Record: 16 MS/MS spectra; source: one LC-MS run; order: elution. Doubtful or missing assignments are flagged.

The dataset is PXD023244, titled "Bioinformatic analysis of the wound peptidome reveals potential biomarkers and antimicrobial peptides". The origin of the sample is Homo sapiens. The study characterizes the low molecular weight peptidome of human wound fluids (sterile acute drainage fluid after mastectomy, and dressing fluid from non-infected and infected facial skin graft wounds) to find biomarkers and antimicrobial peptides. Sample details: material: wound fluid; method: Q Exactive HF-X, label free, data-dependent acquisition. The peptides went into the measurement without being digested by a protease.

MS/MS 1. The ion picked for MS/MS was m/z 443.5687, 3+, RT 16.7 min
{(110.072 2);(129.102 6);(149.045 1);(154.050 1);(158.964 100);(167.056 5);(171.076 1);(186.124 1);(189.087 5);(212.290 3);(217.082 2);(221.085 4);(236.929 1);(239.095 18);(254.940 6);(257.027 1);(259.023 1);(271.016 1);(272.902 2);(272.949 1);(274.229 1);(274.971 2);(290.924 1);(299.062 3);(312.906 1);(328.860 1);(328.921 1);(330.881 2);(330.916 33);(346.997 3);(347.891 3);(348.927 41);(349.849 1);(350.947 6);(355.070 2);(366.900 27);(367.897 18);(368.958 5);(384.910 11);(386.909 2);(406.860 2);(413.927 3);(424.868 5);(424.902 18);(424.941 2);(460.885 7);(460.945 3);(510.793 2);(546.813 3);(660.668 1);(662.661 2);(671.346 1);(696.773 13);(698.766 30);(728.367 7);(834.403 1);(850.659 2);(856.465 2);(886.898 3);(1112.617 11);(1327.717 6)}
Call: SEAGKKGPGRPTGS (90%)
Modified residues: none | Bonds covered: 4 of 13 | Protein match: High mobility group protein B2 (HMGB2, P26583)
Ions assigned: 189.087 a2, 217.082 b2, 671.346 y7, 728.367 y8, 856.465 y9, 1112.617 y12

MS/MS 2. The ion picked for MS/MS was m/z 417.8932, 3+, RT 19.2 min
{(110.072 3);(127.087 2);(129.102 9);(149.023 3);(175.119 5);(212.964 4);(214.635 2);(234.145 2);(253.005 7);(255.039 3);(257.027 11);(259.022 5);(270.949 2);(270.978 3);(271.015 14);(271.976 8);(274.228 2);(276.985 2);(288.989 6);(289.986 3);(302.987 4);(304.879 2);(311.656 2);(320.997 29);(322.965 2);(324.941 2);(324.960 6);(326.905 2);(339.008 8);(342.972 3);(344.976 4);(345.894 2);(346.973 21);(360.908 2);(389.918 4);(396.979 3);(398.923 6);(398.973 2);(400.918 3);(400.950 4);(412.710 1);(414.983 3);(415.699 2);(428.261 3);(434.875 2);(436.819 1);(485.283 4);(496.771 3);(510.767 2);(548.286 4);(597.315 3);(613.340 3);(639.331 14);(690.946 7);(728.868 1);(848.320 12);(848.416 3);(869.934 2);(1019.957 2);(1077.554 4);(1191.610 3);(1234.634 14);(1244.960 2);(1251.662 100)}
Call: RGPRGDQGPVGR (90%)
Modified residues: none | Bonds covered: 7 of 11 | Protein match: Collagen alpha-2(I) chain (COL1A2, P08123)
Ions assigned: 175.119 y1, 214.635 y4²⁺, 234.145 b4²⁺, 311.656 b6-NH3²⁺, 412.710 b8²⁺, 428.261 y4, 485.283 y5, 510.767 b10²⁺, 548.286 y11²⁺, 613.340 y6, 639.331 b6, 1077.554 b11, 1251.662 p

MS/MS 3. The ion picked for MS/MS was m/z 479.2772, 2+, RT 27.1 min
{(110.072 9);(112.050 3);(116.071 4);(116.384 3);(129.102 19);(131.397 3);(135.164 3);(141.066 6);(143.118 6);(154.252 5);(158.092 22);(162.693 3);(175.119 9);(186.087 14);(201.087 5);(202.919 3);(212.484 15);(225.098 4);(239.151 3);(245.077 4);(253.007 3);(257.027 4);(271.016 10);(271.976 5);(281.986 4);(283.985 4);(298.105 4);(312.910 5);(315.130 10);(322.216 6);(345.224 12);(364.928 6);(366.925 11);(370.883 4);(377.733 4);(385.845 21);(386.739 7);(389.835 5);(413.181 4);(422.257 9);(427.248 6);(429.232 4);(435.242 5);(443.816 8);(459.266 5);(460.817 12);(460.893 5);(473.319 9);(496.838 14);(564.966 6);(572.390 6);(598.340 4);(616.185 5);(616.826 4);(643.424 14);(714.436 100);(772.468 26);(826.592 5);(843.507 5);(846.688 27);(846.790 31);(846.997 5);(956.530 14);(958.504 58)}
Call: NAEAVKGLR (99%)
Modified residues: none | Bonds covered: 7 of 8
Ions assigned: 158.092 a2, 175.119 y1, 186.087 b2, 298.105 b3-NH3, 315.130 b3, 322.216 y6²⁺, 345.224 y3, 377.733 y7-H2O²⁺, 386.739 y7²⁺, 422.257 y8²⁺, 473.319 y4, 572.390 y5, 643.424 y6, 772.468 y7, 843.507 y8

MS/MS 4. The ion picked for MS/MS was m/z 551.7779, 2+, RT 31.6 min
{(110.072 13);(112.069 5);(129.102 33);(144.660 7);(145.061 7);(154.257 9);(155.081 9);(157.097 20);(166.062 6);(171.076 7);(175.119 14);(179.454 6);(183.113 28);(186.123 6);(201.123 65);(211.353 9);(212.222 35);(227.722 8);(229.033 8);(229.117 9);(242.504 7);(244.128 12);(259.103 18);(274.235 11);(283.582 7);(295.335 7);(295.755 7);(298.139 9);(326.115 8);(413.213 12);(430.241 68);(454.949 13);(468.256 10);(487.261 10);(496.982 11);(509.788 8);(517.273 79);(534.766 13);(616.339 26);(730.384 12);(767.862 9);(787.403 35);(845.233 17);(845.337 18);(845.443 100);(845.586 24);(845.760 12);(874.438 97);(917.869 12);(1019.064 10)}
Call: EVSGNVSPGTR (99%)
Modified residues: none | Bonds covered: 8 of 10 | Protein match: Fibrinogen alpha chain (FGA, P02671)
Ions assigned: 145.061 SG internal, 155.081 PG internal, 175.119 y1, 201.123 a2, 229.117 b2, 244.128 VSG internal, 259.103 SGN internal, 298.139 b3-H2O, 413.213 y4-NH3, 430.241 y4, 487.261 y10²⁺, 517.273 y5, 616.339 y6, 730.384 y7, 787.403 y8, 874.438 y9

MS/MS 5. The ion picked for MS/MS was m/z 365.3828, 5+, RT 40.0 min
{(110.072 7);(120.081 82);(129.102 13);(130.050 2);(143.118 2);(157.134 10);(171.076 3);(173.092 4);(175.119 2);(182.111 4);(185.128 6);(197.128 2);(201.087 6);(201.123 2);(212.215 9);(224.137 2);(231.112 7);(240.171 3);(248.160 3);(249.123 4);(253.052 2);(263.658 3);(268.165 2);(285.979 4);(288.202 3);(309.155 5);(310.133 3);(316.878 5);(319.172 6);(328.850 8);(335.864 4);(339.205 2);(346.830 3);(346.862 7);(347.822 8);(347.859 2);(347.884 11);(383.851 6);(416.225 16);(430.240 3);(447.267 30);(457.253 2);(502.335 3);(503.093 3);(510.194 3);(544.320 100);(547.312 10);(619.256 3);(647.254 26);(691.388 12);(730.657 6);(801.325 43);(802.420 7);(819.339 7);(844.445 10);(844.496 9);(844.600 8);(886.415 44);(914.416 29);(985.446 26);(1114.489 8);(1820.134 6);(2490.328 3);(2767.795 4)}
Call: ESSSHHPGIAEFPSRGK (90%)
Modified residues: none | Bonds covered: 4 of 16 | Protein match: Fibrinogen alpha chain (FGA, P02671)
Ions assigned: 110.072 immonium H, 120.081 immonium F, 129.102 y1-H2O, 157.134 IA-CO internal, 173.092 AE-CO internal, 182.111 y5³⁺, 185.128 IA internal, 201.087 AE internal, 224.137 y4²⁺, 263.658 y5-H2O²⁺, 268.165 PGI internal, 339.205 PGIA internal, 430.240 y4-NH3, 447.267 y4, 510.194 b5-H2O, 544.320 y5, 647.254 b6-H2O, 691.388 y6, 801.325 b8-H2O, 802.420 y7-H2O, 819.339 b8, 914.416 b9-H2O, 985.446 b10-H2O, 1114.489 b11-H2O

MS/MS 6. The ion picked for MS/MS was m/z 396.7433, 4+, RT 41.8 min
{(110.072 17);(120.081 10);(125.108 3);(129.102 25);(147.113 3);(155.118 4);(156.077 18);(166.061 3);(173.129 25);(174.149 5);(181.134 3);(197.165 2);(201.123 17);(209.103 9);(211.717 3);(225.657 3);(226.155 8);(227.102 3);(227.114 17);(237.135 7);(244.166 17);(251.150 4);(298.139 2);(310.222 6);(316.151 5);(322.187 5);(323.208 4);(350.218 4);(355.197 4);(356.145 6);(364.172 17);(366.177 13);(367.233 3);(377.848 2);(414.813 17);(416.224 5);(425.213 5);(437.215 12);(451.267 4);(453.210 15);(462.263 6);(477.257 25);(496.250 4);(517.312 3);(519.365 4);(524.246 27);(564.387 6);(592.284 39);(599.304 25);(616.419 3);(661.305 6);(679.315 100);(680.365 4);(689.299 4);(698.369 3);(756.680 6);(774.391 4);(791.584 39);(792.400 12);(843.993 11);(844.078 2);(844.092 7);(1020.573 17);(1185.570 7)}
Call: KLKPPPPKVPEEPK (90%)
Modified residues: none | Bonds covered: 6 of 13 | Protein match: Titin (TTN, Q8WZ42)
Ions assigned: 129.102 y1-H2O, 147.113 y1, 225.657 b4-NH3²⁺, 226.155 y2-H2O, 244.166 y2, 355.197 y3-H2O, 462.263 y8²⁺, 564.387 b5, 599.304 y5, 680.365 y6-H2O, 698.369 y6, 1020.573 y9

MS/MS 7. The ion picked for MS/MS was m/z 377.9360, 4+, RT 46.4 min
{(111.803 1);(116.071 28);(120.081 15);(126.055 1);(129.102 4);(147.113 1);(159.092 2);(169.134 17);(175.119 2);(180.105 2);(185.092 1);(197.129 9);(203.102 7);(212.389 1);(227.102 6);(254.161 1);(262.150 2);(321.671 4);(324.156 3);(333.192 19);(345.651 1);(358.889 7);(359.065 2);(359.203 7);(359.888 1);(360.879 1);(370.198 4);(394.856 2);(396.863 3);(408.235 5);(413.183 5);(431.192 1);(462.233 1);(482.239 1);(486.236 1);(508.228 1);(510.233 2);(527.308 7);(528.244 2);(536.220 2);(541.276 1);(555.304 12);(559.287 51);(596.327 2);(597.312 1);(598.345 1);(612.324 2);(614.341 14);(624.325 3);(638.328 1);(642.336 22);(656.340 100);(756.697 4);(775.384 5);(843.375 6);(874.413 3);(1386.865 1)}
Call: SSSHHPGIAEFPSR (90%)
Modified residues: none | Bonds covered: 6 of 13 | Protein match: Fibrinogen alpha chain (FGA, P02671)
Ions assigned: 120.081 immonium F, 175.119 y1, 180.105 y3²⁺, 262.150 y2, 345.651 b7²⁺, 359.203 y3, 508.228 a5, 536.220 b5, 874.413 b9

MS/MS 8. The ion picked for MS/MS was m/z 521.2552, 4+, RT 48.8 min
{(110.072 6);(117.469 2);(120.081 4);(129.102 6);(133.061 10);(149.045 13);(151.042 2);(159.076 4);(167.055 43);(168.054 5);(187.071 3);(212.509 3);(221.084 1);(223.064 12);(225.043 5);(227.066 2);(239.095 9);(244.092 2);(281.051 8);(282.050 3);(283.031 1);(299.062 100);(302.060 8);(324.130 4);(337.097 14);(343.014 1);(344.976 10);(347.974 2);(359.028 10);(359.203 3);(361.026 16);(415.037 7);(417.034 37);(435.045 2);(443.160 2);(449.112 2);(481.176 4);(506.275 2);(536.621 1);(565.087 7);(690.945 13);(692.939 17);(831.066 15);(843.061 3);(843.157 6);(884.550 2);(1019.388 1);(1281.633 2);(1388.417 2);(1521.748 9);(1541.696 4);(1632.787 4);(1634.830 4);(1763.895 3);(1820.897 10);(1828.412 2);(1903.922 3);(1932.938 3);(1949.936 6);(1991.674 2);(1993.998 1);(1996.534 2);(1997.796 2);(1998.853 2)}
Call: DAHKSEVAHRFKDLGEEN (90%)
Modified residues: none | Bonds covered: 6 of 17 | Protein match: Albumin (ALB, P02768)
Ions assigned: 110.072 immonium H, 120.081 immonium F, 133.061 y1, 159.076 a2, 187.071 b2, 244.092 y2-H2O, 324.130 b3, 1521.748 b13, 1634.830 b14, 1820.897 b16, 1949.936 b17

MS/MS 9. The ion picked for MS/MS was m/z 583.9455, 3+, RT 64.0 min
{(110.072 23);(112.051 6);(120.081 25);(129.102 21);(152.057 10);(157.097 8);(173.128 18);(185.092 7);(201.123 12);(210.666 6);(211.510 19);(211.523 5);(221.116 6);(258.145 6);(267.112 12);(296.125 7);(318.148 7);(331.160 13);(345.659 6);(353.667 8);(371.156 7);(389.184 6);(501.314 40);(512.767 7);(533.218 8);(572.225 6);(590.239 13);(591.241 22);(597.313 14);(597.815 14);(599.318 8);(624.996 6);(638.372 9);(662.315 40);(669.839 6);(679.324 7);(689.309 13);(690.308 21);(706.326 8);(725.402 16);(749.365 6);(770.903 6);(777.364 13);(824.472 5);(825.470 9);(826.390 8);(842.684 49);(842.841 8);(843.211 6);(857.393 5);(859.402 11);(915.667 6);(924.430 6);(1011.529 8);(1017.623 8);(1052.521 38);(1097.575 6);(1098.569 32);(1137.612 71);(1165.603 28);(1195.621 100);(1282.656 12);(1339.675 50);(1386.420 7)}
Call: RHPDEAAFFDTASTGK (90%)
Modified residues: none | Bonds covered: 5 of 15 | Protein match: Fibrinogen alpha chain (FGA, P02671)
Ions assigned: 110.072 immonium H, 120.081 immonium F, 129.102 y1-H2O, 318.148 b5²⁺, 331.160 y7-H2O²⁺, 353.667 b6²⁺, 389.184 b7²⁺, 679.324 y7, 706.326 b6, 749.365 a7, 777.364 b7, 826.390 y8, 924.430 b8

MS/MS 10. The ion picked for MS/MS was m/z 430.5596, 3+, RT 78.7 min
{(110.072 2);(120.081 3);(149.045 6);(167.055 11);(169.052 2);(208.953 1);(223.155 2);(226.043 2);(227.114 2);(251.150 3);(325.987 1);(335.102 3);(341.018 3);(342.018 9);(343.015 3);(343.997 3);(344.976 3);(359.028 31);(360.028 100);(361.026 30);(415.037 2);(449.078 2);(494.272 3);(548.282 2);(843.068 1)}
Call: HLPAEFTPAVHA (90%)
Modified residues: none | Bonds covered: 4 of 11 | Protein match: Hemoglobin subunit alpha (HBA1, P69905)
Ions assigned: 110.072 immonium H, 120.081 immonium F, 223.155 a2, 227.114 y2, 251.150 b2, 494.272 y5, 548.282 b5

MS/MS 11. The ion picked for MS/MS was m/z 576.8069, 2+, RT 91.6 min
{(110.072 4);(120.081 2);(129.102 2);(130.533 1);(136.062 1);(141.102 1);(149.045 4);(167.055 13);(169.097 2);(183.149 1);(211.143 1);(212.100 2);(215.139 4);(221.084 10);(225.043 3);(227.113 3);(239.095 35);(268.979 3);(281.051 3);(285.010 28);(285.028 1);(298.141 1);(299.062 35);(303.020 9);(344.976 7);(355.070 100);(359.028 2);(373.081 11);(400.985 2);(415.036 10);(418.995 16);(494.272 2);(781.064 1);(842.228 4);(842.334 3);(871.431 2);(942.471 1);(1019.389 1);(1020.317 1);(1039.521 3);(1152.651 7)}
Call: LPAEFTPAVHA (90%)
Modified residues: none | Bonds covered: 5 of 10 | Protein match: Hemoglobin subunit alpha (HBA1, P69905)
Ions assigned: 110.072 immonium H, 120.081 immonium F, 183.149 a2, 211.143 b2, 227.113 y2, 494.272 y5, 871.431 y8, 942.471 y9, 1039.521 y10

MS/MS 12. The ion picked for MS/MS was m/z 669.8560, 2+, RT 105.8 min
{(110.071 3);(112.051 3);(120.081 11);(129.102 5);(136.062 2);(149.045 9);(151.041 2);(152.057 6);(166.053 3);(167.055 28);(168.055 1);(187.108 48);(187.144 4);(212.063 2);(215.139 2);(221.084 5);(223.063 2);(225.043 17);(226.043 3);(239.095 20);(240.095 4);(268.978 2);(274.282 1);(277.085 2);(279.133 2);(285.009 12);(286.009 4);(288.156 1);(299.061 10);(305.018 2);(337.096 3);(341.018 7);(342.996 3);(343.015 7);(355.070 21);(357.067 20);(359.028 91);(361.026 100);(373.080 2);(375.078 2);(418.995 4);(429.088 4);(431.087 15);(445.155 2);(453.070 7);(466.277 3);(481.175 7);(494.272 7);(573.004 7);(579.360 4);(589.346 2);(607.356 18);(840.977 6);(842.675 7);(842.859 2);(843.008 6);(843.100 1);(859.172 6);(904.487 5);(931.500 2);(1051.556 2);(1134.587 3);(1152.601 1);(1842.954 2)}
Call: TLAAHLPAEFTPA (99%)
Modified residues: none | Bonds covered: 6 of 12 | Protein match: Hemoglobin subunit alpha (HBA1, P69905)
Ions assigned: 110.071 immonium H, 120.081 immonium F, 187.108 y2, 187.144 a2, 215.139 b2, 288.156 y3, 466.277 a5, 494.272 b5, 579.360 a6, 589.346 b6-H2O, 607.356 b6, 904.487 b9, 1051.556 b10, 1134.587 b11-H2O, 1152.601 b11

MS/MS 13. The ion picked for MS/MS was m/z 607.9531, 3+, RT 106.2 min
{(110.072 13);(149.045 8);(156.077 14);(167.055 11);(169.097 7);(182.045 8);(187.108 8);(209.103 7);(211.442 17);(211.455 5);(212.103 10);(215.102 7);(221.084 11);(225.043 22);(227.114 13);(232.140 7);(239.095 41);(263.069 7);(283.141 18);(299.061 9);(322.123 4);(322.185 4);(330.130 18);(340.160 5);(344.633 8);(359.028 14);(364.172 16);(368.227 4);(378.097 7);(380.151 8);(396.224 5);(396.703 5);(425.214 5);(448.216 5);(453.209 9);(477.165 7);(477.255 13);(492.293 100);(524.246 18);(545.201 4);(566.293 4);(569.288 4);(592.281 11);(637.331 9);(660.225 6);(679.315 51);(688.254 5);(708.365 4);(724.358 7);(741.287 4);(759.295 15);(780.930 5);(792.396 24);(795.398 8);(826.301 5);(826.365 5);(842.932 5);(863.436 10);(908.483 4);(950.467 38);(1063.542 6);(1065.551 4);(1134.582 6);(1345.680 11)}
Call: VDDM[Oxidation]PNALSALSDLHAH (99%)
Modified residues: oxidation on M4 | Bonds covered: 14 of 16 | Protein match: Hemoglobin subunit alpha (HBA1, P69905)
Ions assigned: 110.072 immonium H, 156.077 y1, 187.108 a2, 209.103 y2-H2O, 215.102 b2, 227.114 y2, 283.141 PNA internal, 322.185 LHA internal, 330.130 b3, 340.160 y6²⁺, 364.172 y3, 378.097 DDM[Oxidation] internal, 396.224 PNAL internal, 396.703 y7²⁺, 453.209 SDLH internal, 477.165 b4, 477.255 y4, 592.281 y5, 679.315 y6, 688.254 b6, 741.287 b7-H2O, 759.295 b7, 792.396 y7, 863.436 y8, 950.467 y9, 1063.542 y10, 1134.582 y11, 1345.680 y13

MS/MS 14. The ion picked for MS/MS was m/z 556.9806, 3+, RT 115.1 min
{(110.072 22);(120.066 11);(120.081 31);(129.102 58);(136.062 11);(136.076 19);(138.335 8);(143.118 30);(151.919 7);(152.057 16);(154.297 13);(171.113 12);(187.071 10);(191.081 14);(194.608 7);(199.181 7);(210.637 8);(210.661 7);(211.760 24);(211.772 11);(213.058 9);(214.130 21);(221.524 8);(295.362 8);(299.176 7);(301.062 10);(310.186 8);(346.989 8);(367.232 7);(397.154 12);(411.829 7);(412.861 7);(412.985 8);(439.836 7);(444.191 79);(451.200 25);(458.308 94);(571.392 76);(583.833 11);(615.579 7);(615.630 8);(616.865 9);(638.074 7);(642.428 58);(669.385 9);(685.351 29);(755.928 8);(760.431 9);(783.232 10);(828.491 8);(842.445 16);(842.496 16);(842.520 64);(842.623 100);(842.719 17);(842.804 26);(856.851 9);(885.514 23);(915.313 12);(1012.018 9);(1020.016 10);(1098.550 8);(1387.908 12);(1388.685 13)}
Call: KVNVDEVGGEALGRLL (90%)
Modified residues: none | Bonds covered: 6 of 15 | Protein match: Hemoglobin subunit beta (HBB, P68871)
Ions assigned: 458.308 y4, 571.392 y5, 642.428 y6, 685.351 b6, 828.491 y8, 885.514 y9, 1098.550 b11

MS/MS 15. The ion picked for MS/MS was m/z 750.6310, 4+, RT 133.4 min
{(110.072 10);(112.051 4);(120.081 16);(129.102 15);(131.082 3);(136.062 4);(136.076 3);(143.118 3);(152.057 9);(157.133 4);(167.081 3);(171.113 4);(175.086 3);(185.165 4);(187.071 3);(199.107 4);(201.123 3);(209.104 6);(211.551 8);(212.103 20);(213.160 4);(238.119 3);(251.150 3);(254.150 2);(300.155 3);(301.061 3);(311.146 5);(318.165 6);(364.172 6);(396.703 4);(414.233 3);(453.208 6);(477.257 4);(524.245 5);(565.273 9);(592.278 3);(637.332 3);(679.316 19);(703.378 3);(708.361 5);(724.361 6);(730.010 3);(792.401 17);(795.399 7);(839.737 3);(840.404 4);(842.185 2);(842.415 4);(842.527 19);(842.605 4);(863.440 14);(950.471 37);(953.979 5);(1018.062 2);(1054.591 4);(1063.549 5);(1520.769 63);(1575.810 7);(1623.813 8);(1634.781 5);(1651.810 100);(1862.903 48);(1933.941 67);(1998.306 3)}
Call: none found

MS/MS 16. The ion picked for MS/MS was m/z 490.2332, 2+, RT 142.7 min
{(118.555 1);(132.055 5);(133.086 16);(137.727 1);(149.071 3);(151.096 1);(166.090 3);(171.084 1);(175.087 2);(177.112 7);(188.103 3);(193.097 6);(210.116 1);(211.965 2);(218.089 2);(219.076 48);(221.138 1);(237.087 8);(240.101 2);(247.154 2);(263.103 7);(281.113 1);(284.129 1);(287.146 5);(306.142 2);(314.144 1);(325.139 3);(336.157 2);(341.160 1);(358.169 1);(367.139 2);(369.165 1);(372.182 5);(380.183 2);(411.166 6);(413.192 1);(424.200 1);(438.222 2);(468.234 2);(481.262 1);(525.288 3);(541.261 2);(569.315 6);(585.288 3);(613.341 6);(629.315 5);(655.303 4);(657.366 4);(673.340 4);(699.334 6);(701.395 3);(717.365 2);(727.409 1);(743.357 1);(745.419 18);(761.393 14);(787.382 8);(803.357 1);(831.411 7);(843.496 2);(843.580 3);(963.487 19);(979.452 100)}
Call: unidentified